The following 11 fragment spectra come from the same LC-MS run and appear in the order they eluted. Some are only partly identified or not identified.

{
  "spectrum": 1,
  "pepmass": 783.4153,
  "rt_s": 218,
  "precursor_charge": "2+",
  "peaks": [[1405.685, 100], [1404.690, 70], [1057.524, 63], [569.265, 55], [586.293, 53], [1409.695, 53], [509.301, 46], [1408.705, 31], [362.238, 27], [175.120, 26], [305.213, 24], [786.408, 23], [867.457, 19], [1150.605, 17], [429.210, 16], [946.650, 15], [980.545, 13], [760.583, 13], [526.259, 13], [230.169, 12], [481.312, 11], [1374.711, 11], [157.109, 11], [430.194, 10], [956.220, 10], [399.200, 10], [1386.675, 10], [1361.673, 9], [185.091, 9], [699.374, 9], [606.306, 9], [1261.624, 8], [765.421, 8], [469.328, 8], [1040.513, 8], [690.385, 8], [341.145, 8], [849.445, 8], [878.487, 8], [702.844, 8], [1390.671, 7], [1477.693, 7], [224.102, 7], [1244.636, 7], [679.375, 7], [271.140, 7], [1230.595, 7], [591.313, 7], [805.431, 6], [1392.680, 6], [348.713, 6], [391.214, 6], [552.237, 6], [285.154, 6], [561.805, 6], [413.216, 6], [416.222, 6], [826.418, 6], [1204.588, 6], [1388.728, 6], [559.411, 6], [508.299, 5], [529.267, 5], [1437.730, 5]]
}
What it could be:
1) (+304.21)-GFP(+15.99)GTSLP(+15.99)GPSGR, moderate, 75%
2) something else, very low, 25%
Matched peaks:
175.120	y1
416.222	y4
586.293	y6
699.374	y7
786.408	y8
1057.524	y11
529.267	y11^2
1204.588	y12
362.238	b1
509.301	b2
679.375	b4
867.457	b6
980.545	b7
1150.605	b9
157.109	y1-H2O
399.200	y4-NH3
569.265	y6-NH3
1040.513	y11-NH3
849.445	b6-H2O
481.312	a2
185.091	PS internal
305.213	tag ion

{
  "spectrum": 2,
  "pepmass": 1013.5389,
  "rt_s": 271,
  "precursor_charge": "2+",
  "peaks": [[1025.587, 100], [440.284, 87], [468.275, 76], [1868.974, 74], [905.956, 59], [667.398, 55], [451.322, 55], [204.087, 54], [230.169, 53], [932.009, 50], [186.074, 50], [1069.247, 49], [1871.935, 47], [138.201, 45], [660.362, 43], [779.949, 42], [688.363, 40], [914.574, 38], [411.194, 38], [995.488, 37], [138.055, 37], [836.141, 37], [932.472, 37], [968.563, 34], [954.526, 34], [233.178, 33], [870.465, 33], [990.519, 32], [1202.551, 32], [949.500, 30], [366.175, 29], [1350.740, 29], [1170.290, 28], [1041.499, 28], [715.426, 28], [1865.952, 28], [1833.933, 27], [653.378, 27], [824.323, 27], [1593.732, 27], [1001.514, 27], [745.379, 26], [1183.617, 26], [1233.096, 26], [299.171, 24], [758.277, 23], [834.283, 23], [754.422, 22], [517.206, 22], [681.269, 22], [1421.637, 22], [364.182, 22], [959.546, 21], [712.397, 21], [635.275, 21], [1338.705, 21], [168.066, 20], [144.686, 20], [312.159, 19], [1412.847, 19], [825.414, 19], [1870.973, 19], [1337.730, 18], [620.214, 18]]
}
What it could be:
1) (+304.21)-YGYGQGAGTLSTDK(+304.21), very high, 99%
Elemental formula: C77[13C]14H142N18[15N]4O29
Calculated monoisotopic mass: 2025.0664 Da
Species: Homo sapiens
Specificity: one end was not made by the enzyme
Matched peaks:
451.322	y1
667.398	y3
754.422	y4
968.563	y6
1025.587	y7
1338.705	y11
468.275	b1
688.363	b3
745.379	b4
1001.514	b7
1041.499	b8-NH3
440.284	a1
660.362	a3

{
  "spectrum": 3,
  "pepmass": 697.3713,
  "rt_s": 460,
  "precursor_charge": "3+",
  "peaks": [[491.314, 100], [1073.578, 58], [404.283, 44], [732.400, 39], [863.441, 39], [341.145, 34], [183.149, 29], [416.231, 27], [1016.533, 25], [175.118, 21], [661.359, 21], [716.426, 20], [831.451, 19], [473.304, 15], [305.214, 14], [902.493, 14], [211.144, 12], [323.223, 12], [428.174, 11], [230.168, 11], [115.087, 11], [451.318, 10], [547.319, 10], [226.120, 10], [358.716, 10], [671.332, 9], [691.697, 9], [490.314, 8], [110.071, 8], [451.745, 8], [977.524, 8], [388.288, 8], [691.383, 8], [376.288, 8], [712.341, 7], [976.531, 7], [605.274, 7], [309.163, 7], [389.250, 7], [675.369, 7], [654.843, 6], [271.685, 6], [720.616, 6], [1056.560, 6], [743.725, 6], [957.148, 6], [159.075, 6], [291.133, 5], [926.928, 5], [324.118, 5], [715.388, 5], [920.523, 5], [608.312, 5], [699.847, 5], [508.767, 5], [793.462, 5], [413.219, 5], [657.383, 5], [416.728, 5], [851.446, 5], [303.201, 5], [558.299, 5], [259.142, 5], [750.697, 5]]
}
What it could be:
1) (+304.21)-VSPQDANPLMANGTLTR via the M+1 peak, very high, 99%
Elemental formula: C82[13C]7H150N24[15N]2O29S
Calculated monoisotopic mass: 2088.0958 Da
Species: Homo sapiens
Matched peaks:
175.118	y1
389.250	y3
547.319	y5
661.359	y6
732.400	y7
863.441	y8
976.531	y9
1073.578	y10
404.283	b1
491.314	b2
716.426	b4
831.451	b5
902.493	b6
1016.533	b7
259.142	y2-NH3
1056.560	y10-NH3
473.304	b2-H2O
376.288	a1
159.075	GT internal
183.149	PL-CO internal
211.144	PL internal
226.120	PQ internal
341.145	PQD internal
413.219	PLMA internal
305.214	tag ion

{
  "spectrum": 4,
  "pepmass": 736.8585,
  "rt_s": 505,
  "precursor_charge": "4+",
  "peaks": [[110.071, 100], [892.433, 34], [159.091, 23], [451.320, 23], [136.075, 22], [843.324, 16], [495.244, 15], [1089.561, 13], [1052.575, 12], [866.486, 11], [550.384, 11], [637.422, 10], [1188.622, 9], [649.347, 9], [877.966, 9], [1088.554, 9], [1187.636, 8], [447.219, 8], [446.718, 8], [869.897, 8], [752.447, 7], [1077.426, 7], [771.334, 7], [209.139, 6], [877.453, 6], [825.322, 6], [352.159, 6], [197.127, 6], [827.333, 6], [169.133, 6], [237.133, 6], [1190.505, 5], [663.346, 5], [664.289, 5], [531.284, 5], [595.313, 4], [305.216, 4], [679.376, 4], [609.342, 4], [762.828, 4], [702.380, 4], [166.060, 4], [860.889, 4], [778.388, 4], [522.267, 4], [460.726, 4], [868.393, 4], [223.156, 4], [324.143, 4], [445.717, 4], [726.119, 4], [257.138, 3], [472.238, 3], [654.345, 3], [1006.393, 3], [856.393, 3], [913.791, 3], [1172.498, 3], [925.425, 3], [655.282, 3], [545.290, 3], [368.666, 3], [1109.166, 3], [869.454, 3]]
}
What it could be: no peptide assigned

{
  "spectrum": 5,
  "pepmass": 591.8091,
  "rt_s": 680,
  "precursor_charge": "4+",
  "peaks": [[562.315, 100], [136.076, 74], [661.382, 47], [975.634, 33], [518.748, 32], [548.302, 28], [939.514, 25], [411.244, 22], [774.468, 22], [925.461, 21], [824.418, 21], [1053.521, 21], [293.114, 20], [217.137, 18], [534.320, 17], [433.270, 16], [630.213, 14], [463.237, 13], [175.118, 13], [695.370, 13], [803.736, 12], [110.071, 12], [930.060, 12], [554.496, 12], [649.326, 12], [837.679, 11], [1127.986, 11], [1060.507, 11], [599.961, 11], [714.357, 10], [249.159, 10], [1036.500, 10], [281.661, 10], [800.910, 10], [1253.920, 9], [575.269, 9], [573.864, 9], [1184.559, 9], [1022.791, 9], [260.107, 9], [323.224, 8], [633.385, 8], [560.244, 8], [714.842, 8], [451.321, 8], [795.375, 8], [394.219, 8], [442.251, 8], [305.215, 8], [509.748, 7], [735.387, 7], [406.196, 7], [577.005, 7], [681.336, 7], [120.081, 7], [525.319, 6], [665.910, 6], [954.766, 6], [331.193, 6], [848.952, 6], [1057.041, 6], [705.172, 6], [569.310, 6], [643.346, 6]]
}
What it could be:
1) (+304.21)-QEVIYELMQTEFHHVR via the M+1 peak, very high, 99%
Elemental formula: C100[13C]7H164N26[15N]2O30S
Calculated monoisotopic mass: 2362.2064 Da
Species: Homo sapiens
Matched peaks:
175.118	y1
411.244	y3
548.302	y4
695.370	y5
824.418	y6
925.461	y7
463.237	y7^2
1053.521	y8
1184.559	y9
649.326	y10^2
795.375	y12^2
433.270	b1
562.315	b2
661.382	b3
774.468	b4
394.219	y3-NH3
1036.500	y8-NH3
518.748	y8-NH3^2
534.320	a2
633.385	a3
260.107	MQ internal
293.114	YE internal
406.196	IYE internal
110.071	H immonium
120.081	F immonium
136.076	Y immonium
305.215	tag ion

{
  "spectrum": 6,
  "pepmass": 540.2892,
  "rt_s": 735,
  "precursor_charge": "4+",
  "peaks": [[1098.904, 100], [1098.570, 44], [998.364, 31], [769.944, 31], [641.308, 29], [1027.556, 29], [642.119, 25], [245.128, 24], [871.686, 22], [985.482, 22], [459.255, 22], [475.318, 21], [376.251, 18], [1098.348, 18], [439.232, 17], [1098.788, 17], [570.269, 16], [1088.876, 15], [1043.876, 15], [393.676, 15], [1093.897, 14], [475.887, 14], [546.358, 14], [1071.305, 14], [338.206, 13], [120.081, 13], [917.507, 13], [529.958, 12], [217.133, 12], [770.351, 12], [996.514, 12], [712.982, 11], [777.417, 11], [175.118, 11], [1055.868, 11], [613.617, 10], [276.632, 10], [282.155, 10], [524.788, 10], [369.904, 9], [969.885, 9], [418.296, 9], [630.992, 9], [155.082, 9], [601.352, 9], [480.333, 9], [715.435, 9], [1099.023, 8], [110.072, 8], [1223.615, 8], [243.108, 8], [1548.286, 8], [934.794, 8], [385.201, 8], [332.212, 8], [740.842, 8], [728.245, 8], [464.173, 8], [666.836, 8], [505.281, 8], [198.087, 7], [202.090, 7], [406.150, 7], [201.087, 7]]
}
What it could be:
1) (+304.21)-AVAENQPFLIEAMTYR via the M+1 peak, very high, 99%
Elemental formula: C91[13C]7H154N22[15N]2O28S
Calculated monoisotopic mass: 2156.1261 Da
Species: Homo sapiens
Matched peaks:
175.118	y1
439.232	y3
570.269	y4
641.308	y5
770.351	y6
996.514	y8
376.251	b1
475.318	b2
546.358	b3
917.507	b6
276.632	y4-H2O^2
1223.615	y10-NH3
120.081	F immonium

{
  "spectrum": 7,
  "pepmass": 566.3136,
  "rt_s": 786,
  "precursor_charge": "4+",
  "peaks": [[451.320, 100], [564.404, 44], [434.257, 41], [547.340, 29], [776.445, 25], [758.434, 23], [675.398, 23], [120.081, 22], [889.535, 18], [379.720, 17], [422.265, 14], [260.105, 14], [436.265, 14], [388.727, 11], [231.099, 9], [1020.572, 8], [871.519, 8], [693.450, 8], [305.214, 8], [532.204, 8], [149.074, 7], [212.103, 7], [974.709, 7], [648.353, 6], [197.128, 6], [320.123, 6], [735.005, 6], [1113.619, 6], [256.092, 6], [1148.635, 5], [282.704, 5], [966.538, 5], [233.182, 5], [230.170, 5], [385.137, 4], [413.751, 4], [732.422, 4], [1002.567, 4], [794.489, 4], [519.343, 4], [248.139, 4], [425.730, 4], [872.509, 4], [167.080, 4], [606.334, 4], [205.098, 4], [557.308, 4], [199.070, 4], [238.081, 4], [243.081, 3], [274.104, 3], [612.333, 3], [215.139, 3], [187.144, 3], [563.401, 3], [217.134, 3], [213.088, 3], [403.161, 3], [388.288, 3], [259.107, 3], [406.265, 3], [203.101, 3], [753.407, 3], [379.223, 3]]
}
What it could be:
1) (+304.21)-EIQTLMQFGDTEIK(+304.21) via the M+1 peak, very high, 99%
Elemental formula: C88[13C]14H167N19[15N]4O31S
Calculated monoisotopic mass: 2260.2270 Da
Species: Homo sapiens
Matched peaks:
451.320	y1
564.404	y2
282.704	y2^2
693.450	y3
794.489	y4
966.538	y6
1113.619	y7
557.308	y7^2
434.257	b1
547.340	b2
675.398	b3
776.445	b4
889.535	b5
1020.572	b6
1148.635	b7
612.333	y8-H2O^2
758.434	b4-H2O
871.519	b5-H2O
872.509	b5-NH3
1002.567	b6-H2O
406.265	a1
519.343	a2
187.144	TL-CO internal
197.128	TL-H2O internal
203.101	TE-CO internal
205.098	FG internal
213.088	TE-H2O internal
215.139	TL internal
231.099	TE internal
256.092	GDT-H2O internal
260.105	MQ internal
274.104	GDT internal
320.123	FGD internal
120.081	F immonium
305.214	tag ion

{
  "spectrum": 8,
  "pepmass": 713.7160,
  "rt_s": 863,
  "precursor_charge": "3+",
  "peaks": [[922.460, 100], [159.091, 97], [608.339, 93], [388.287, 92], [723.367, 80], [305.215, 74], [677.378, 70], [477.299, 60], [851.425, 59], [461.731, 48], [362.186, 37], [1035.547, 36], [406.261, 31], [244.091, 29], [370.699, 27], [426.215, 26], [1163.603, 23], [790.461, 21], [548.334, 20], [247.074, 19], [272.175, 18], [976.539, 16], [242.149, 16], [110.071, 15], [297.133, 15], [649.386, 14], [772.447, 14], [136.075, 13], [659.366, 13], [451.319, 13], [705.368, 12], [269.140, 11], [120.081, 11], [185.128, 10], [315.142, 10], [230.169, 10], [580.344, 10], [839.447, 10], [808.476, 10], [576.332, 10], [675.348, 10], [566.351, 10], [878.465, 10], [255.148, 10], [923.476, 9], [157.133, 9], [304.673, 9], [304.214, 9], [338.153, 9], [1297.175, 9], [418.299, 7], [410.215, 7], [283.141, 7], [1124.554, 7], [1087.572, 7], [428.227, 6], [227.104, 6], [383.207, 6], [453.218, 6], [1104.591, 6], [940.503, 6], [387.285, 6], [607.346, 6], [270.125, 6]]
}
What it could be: no peptide assigned

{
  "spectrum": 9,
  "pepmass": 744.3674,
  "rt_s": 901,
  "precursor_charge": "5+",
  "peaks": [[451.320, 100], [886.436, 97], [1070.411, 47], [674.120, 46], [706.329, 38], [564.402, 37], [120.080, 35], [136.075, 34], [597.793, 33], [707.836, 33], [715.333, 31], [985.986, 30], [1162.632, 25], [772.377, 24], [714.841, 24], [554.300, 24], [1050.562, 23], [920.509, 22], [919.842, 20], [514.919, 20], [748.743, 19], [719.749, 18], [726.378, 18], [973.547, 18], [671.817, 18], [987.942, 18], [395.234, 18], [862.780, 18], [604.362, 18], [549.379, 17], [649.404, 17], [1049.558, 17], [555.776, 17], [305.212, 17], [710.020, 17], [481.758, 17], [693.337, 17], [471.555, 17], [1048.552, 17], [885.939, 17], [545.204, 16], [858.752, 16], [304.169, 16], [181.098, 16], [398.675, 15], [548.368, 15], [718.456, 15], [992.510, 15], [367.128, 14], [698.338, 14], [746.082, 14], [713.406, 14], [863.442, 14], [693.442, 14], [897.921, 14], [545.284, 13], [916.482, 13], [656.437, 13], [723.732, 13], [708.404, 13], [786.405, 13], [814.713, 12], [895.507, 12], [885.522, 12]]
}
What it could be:
1) (+304.21)-YRGDQDATMSILDISMMTGFAPDTDDLK(+304.21) via the M+2 peak, high, 90%
Elemental formula: C147[13C]14H257N35[15N]4O54S3
Calculated monoisotopic mass: 3714.8076 Da
Species: Homo sapiens
Matched peaks:
451.320	y1
564.402	y2
895.507	y5
554.300	y7^2
555.776	b7^2
671.817	b9^2
715.333	b10^2
885.939	b13^2
985.986	b15^2
992.510	y6-H2O
545.284	y7-H2O^2
597.793	b8-NH3^2
706.329	b10-H2O^2
120.080	F immonium
136.075	Y immonium
305.212	tag ion
886.436	b13^2 iso1

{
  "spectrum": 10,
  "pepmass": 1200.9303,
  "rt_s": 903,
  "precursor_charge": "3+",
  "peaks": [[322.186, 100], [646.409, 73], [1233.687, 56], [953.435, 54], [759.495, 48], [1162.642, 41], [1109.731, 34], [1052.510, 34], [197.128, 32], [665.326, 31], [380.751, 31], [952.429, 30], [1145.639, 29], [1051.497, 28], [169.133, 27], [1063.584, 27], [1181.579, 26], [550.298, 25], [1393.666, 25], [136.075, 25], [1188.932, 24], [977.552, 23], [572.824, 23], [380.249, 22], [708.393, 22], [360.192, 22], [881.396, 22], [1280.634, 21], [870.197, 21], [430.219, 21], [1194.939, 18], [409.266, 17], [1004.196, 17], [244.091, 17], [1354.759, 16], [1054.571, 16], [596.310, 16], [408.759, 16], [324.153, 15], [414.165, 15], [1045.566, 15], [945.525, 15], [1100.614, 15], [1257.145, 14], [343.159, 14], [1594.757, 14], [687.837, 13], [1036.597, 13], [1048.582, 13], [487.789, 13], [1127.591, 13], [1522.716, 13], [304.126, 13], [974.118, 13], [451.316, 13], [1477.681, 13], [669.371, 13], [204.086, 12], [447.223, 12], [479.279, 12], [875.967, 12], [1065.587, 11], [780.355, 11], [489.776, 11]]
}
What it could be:
1) (+304.21)-LEVLGC(+57.02)SVAPVYSYYAQNEVVATDDLDFR via the M+3 peak, high, 90%
Elemental formula: C155[13C]7H246N36[15N]2O52S
Calculated monoisotopic mass: 3596.7670 Da
Species: Homo sapiens
Matched peaks:
322.186	y2
550.298	y4
665.326	y5
780.355	y6
881.396	y7
952.429	y8
1051.497	y9
1393.666	y12
646.409	b3
759.495	b4
1063.584	b7
1162.642	b8
1233.687	b9
1045.566	b7-H2O
343.159	NEV internal
360.192	PVY internal
414.165	YSY internal
447.223	PVYS internal
136.075	Y immonium
953.435	y8 iso1

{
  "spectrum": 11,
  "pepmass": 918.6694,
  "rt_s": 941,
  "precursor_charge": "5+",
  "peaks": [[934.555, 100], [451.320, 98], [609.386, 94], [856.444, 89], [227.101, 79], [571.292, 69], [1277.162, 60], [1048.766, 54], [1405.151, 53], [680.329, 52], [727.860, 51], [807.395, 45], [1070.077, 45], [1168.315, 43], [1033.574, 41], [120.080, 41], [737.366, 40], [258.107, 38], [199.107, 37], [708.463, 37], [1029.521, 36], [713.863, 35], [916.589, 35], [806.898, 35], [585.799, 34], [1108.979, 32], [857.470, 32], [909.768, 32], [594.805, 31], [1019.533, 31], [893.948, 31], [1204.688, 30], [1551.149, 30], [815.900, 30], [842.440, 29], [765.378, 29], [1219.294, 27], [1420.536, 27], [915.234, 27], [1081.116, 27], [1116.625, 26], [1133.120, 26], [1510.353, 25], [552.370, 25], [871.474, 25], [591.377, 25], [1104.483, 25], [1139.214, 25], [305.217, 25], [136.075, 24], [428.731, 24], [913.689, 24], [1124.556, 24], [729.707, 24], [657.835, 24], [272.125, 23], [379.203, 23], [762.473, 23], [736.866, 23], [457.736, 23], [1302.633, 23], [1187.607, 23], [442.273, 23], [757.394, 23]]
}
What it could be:
1) (+304.21)-HEWVTTEN(+0.98)GIGTVGISNFAQEALGDVVYC(+57.02)SLPEVGTK(+304.21) via the M+2 peak, high, 90%
Elemental formula: C191[13C]14H318N46[15N]4O66S
Calculated monoisotopic mass: 4586.3136 Da
Species: Homo sapiens
Matched peaks:
451.320	y1
552.370	y2
609.386	y3
708.463	y4
934.555	y6
442.273	b1
757.394	b3
379.203	b3^2
428.731	b4^2
1187.607	b7
1302.633	b8
680.329	b9^2
736.866	b10^2
765.378	b11^2
815.900	b12^2
893.948	b14^2
1124.556	b18^2
591.377	y3-H2O
727.860	b10-H2O^2
806.898	b12-H2O^2
807.395	b12-NH3^2
856.444	b13-H2O^2
199.107	PE-CO internal
227.101	PE internal
258.107	QE internal
272.125	GDV internal
120.080	F immonium
136.075	Y immonium
737.366	b10^2 iso1

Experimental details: The sample analysed here came from Homo sapiens. The sample: run type: fraction series; material: spinal cord tissue; extract: high-pH reversed-phase peptide fraction; fraction: 86. The proteins underwent trypsin digestion. Recorded with HCD fragmentation (instrument: Orbitrap Astral).